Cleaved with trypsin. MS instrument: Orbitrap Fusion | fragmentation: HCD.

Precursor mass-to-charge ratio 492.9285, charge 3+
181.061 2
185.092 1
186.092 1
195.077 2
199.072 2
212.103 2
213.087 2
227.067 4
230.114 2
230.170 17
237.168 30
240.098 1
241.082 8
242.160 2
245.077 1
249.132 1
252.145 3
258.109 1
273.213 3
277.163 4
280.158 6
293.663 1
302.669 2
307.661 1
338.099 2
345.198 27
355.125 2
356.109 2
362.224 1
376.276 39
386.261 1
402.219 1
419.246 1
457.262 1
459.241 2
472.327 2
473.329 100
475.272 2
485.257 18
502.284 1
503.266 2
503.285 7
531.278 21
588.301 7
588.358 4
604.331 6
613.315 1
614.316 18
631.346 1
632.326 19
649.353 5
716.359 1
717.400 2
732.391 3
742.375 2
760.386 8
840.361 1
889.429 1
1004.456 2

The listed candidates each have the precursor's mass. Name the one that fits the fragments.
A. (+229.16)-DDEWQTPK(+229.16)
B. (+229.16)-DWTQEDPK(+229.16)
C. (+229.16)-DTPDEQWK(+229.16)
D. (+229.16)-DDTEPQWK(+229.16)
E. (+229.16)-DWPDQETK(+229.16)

B.

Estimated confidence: 99%
Fragment matches:
| m/z | ion |
|---|---|
| 473.329 | y2 |
| 376.276 | y1 |
| 237.168 | y2++ |
| 345.198 | b1 |
| 531.278 | b2 |
| 632.326 | b3 |
| 614.316 | b3-H2O |
| 230.170 | whole tag |
| 760.386 | b4 |
| 503.285 | a2 |
| 604.331 | a3 |
| 588.358 | y3 |
| 227.067 | internal-ED-H2O |
| 732.391 | a4 |
| 717.400 | y4 |
| 213.087 | internal-DP |
| 1004.456 | b6 |
| 230.114 | internal-TQ |
| 742.375 | b4-H2O |
| 212.103 | internal-TQ-H2O |
| 185.092 | internal-DP-CO |
| 258.109 | internal-QE |
| 245.077 | internal-ED |
| 889.429 | b5 |
| 240.098 | internal-QE-H2O |